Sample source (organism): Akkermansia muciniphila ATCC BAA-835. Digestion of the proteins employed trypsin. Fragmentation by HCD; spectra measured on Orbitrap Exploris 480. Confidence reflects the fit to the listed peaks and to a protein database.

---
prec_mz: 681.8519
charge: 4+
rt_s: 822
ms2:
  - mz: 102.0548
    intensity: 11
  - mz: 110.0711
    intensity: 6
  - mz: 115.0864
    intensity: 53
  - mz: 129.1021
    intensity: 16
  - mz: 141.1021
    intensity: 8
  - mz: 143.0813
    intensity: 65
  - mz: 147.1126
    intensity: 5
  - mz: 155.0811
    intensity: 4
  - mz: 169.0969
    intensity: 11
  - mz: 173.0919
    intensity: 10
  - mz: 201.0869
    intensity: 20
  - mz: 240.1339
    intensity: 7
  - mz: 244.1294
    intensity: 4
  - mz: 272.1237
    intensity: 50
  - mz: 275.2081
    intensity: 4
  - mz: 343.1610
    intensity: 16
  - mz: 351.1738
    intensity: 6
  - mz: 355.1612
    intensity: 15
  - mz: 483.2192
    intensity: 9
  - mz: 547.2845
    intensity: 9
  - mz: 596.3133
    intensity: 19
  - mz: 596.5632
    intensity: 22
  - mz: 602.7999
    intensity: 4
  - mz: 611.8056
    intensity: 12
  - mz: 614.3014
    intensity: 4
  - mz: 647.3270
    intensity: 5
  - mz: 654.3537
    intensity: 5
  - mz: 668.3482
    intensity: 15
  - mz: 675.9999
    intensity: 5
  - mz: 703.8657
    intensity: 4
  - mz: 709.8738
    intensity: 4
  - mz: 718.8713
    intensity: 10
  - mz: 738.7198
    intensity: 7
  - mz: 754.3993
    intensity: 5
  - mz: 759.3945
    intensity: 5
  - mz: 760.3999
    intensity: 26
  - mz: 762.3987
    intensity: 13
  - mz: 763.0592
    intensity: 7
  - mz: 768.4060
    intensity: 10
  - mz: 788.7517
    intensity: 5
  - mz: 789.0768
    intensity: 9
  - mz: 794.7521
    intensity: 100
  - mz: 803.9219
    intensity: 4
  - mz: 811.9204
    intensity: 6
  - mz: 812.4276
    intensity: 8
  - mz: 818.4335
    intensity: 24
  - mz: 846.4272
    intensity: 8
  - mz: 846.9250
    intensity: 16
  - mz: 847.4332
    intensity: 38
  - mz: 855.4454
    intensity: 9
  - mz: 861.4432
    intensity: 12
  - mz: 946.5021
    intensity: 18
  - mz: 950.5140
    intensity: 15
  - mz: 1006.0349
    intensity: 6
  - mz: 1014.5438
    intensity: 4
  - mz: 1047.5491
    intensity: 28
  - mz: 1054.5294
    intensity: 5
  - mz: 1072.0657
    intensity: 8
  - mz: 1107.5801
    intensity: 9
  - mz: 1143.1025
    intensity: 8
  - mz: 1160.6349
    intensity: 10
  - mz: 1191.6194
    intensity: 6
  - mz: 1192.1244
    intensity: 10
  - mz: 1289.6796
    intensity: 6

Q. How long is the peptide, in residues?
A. Its length is 25 residues.

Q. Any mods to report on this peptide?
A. No, nothing to report.

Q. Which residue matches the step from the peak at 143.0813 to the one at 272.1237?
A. The gap is 129.0424, which matches glutamate (E), residue mass 129.0426.

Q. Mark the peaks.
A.
mz,ion
147.1126,y1 +K
275.2081,y2 +K
760.3999,y6
847.4332,y7 +S
946.5021,y8 +V
1047.5491,y9 +T
1160.6349,y10 +I
1289.6796,y11 +E
950.5140,y16++
1014.5438,y17++ +Q
1072.0657,y18++ +D
1107.5801,y19++ +A
738.7198,y19+++
1143.1025,y20++ +A
762.3987,y20+++
1191.6194,y21++ +P
794.7521,y21+++
818.4335,y22+++ +A
861.4432,y23+++ +E
143.0813,b2 +AA
272.1237,b3 +E
343.1610,b4 +A
129.1021,y1-H2O
1006.0349,y17-NH3++
115.0864,a2
244.1294,a3
141.1021,int. AP-CO
169.0969,int. AP
173.0919,int. AE-CO
201.0869,int. AE
240.1339,int. APA
355.1612,int. PEQ
483.2192,int. PAADQ
614.3014,int. PEQMK
102.0548,immonium E
1192.1244,y21++ 13C

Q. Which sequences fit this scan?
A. AAEAPAADQPKQEKEITVSPEQMKK
P(correct): 99%